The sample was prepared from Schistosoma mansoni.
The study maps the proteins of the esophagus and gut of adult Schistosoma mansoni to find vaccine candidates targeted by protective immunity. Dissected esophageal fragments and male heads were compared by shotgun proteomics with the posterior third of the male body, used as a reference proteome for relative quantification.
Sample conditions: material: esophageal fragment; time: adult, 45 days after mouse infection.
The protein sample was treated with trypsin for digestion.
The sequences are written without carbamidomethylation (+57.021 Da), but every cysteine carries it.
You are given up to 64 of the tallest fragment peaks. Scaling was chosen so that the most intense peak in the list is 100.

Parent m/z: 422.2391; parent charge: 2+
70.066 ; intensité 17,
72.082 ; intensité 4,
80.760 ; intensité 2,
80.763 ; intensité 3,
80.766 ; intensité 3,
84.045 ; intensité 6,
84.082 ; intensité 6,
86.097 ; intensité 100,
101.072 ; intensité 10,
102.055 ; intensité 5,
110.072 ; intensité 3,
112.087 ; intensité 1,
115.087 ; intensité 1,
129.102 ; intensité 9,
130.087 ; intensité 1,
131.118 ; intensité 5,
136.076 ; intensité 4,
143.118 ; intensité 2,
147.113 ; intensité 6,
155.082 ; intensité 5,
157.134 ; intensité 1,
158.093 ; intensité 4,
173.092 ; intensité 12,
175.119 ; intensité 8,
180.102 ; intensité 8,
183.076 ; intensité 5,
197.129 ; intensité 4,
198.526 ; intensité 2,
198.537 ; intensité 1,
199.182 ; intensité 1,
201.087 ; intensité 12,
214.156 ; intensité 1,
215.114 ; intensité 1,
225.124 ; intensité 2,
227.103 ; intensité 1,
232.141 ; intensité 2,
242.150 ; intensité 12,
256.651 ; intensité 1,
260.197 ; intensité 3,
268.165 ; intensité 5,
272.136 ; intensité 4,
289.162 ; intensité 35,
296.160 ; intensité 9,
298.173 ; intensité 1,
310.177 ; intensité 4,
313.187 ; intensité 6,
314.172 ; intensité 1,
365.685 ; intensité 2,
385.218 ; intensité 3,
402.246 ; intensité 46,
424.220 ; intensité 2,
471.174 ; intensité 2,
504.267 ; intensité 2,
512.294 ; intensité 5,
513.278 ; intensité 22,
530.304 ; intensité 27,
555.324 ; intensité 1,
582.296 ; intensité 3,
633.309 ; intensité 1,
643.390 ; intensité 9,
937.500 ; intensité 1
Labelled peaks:
| m/z | ion |
|---|---|
| 84.045 | immonium E-H2O |
| 86.097 | immonium L/I |
| 101.072 | immonium Q |
| 102.055 | a1+ |
| 112.087 | immonium R-NH3 |
| 158.093 | y1-NH3+ |
| 173.092 | a2+ |
| 175.119 | y1+ |
| 183.076 | b2-H2O+ |
| 201.087 | b2+ |
| 214.156 | internal-LQ-CO |
| 215.114 | y2-NH3+ |
| 232.141 | y2+ |
| 242.150 | internal-LQ |
| 272.136 | y3-NH3+ |
| 289.162 | y3+ |
| 296.160 | b3-H2O+ |
| 313.187 | internal-ALQ |
| 314.172 | b3+ |
| 385.218 | y4-NH3+ |
| 402.246 | y4+ |
| 424.220 | b4-H2O+ |
| 513.278 | y5-NH3+ |
| 530.304 | y5+ |
| 643.390 | y6+ |
Best match: EALQIGGR, 99%
PTMs: none; Cleavages seen: 6 of 7; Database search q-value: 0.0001; Protein: T-complex protein 1 subunit eta (A0A3Q0KPW4); Measured neutral mass: 842.464 Da